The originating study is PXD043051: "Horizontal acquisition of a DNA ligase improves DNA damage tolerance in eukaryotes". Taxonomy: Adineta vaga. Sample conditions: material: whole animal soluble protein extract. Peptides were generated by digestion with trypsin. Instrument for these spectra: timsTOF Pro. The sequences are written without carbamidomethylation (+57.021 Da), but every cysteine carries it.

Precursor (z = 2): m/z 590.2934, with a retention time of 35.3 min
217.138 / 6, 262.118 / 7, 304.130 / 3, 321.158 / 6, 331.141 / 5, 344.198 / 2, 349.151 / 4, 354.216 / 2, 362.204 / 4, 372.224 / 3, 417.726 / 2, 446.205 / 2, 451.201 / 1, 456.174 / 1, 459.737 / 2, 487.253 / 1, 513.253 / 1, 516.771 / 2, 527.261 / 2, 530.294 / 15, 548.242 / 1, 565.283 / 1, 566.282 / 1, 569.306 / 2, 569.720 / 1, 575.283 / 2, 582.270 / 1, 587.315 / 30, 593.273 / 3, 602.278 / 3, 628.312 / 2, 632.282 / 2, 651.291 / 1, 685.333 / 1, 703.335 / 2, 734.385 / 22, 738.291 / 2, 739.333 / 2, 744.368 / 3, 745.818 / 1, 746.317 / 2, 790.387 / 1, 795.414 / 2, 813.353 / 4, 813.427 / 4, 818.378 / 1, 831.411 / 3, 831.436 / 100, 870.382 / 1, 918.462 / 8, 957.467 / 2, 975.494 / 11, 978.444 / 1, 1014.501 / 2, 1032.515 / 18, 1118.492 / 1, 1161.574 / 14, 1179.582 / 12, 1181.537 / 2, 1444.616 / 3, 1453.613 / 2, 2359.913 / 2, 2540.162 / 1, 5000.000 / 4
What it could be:
1. FGGSPFGPAGTGK, probability 99%
Mods: none | Formula: C54H78N14O16 | Theoretical neutral mass: 1178.5720 Da | Error: +0.2 ppm | Matched intensity: 74% | Bond coverage: 8 of 12 | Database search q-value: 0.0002 | Precursor neutral mass: 1178.572 Da
Peak assignments:
217.138 / 6 (unassigned), 262.118 / 7 (b3+), 304.130 / 3 (unassigned), 321.158 / 6 (a4+), 331.141 / 5 (b4-H2O+), 344.198 / 2 (y4-H2O+), 349.151 / 4 (b4+), 354.216 / 2 (unassigned), 362.204 / 4 (y4+), 372.224 / 3 (unassigned), 417.726 / 2 (unassigned), 446.205 / 2 (b5+), 451.201 / 1 (unassigned), 456.174 / 1 (unassigned), 459.737 / 2 (y10++), 487.253 / 1 (unassigned), 513.253 / 1 (unassigned), 516.771 / 2 (unassigned), 527.261 / 2 (int PFGPAG), 530.294 / 15 (y6+), 548.242 / 1 (unassigned), 565.283 / 1 (unassigned), 566.282 / 1 (unassigned), 569.306 / 2 (y7-H2O+), 569.720 / 1 (unassigned), 575.283 / 2 (unassigned), 582.270 / 1 (unassigned), 587.315 / 30 (y7+), 593.273 / 3 (b6+), 602.278 / 3 (unassigned), 628.312 / 2 (unassigned), 632.282 / 2 (b7-H2O+), 651.291 / 1 (unassigned), 685.333 / 1 (unassigned), 703.335 / 2 (unassigned), 734.385 / 22 (y8+), 738.291 / 2 (unassigned), 739.333 / 2 (unassigned), 744.368 / 3 (unassigned), 745.818 / 1 (unassigned), 746.317 / 2 (unassigned), 790.387 / 1 (a9+), 795.414 / 2 (unassigned), 813.353 / 4 (unassigned), 813.427 / 4 (y9-H2O+), 818.378 / 1 (b9+), 831.411 / 3 (unassigned), 831.436 / 100 (y9+), 870.382 / 1 (unassigned), 918.462 / 8 (y10+), 957.467 / 2 (unassigned), 975.494 / 11 (y11+), 978.444 / 1 (unassigned), 1014.501 / 2 (y12-H2O+), 1032.515 / 18 (y12+), 1118.492 / 1 (unassigned), 1161.574 / 14 (unassigned), 1179.582 / 12 (prec+), 1181.537 / 2 (unassigned), 1444.616 / 3 (unassigned), 1453.613 / 2 (unassigned), 2359.913 / 2 (unassigned), 2540.162 / 1 (unassigned), 5000.000 / 4 (unassigned)